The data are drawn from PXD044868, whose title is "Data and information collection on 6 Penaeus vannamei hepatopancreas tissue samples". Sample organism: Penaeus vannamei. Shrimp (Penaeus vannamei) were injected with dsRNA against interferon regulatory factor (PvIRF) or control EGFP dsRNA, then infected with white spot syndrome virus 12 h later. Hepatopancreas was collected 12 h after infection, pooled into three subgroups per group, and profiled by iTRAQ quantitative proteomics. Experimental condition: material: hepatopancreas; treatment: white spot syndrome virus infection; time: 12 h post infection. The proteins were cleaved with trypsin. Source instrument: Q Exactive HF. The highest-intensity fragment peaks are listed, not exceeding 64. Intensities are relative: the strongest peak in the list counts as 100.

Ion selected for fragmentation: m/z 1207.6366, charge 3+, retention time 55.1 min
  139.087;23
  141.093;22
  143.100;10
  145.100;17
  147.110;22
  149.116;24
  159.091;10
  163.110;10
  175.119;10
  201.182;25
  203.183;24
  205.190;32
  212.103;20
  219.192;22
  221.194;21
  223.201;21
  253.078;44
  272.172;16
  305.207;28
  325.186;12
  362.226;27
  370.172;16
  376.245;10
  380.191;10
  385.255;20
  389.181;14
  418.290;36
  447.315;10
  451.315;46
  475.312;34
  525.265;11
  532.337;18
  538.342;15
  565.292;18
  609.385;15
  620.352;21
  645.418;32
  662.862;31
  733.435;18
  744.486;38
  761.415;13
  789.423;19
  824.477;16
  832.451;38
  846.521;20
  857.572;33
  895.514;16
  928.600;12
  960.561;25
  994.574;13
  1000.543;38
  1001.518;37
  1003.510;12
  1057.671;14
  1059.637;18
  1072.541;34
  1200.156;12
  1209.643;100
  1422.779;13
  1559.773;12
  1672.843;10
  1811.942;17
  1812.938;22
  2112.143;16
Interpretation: [iTRAQ8plex]-MEPVAPAPNLAEVSVPGSQIASVAPN[Deamidated]AFADLPR
Probability correct: 90%
Chemical formula: C154[13C]7H258N41[15N]O50S | Monoisotopic mass: 3619.8863 Da | From protein: Putative chondroadherin-like protein (C7M84_004348, A0A423TKQ5) | Location: 204-236 | Species: Penaeus vannamei | Observed mass: 3619.888 Da | Stretches of unproven order: M1-E2, P3-V4, P6-A7, P8-V15, P16-V23, A24-N26, A27-D30
Explained peaks: 175.119: y(1); 272.172: y(2); 385.255: y(3); 789.423: y(7); 1072.541: y(10); 1811.942: y(18); 565.292: b(2); 761.415: b(4); 832.451: b(5); 1000.543: b(7); 1812.938: y(18) iso1